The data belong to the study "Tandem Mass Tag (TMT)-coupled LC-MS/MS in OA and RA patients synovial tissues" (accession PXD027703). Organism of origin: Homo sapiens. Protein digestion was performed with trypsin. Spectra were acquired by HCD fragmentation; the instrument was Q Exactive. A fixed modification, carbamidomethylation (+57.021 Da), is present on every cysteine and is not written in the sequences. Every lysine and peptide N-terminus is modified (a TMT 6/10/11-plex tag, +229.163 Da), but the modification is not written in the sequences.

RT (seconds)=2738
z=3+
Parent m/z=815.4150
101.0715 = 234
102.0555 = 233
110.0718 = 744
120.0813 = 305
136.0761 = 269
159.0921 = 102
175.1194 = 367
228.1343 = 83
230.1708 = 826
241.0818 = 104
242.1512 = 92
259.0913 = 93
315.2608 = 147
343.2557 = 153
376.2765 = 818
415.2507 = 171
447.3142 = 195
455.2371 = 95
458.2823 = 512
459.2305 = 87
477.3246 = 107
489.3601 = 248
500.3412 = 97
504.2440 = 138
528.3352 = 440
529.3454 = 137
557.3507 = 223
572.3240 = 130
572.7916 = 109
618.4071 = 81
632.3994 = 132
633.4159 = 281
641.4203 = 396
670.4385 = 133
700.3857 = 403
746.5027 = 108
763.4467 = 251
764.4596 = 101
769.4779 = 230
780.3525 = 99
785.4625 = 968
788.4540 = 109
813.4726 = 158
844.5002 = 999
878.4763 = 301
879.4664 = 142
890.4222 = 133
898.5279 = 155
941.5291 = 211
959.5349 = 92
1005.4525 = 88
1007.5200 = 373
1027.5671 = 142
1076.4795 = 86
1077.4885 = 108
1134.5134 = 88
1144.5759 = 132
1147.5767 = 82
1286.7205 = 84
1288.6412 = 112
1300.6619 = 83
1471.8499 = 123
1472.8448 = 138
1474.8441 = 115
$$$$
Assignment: ANLLQEEEGSHEDFSQLLR (99%)
Modifications: only the fixed ones
Theoretical neutral mass: 2443.2182 Da
Share of listed intensity explained: 40%
Stretches of unproven order: A1-N2, G9-S10, F14-S15, Q16-L18
Fragment matches: tag ion 230.1708; immonium H 110.0718; b3 528.3352; b4 641.4203; y8 1007.5200; y1 175.1194; immonium F 120.0813; y7 878.4763; y6 763.4467; immonium Q 101.0715; immonium E 102.0555; b5 769.4779; b2 415.2507; b6 898.5279; b7 1027.5671; y4 529.3454; y9 1144.5759; y11 1288.6412; y9²⁺ 572.7916; a3 500.3412; b10 1300.6619
Probably co-isolated: IDVLDPEELK (2+, m/z 814.98): y1 376.2765; b2 458.2823; y2 489.3601; b3 557.3507; y3 618.4071; b4 670.4385; b5 785.4625; y5 844.5002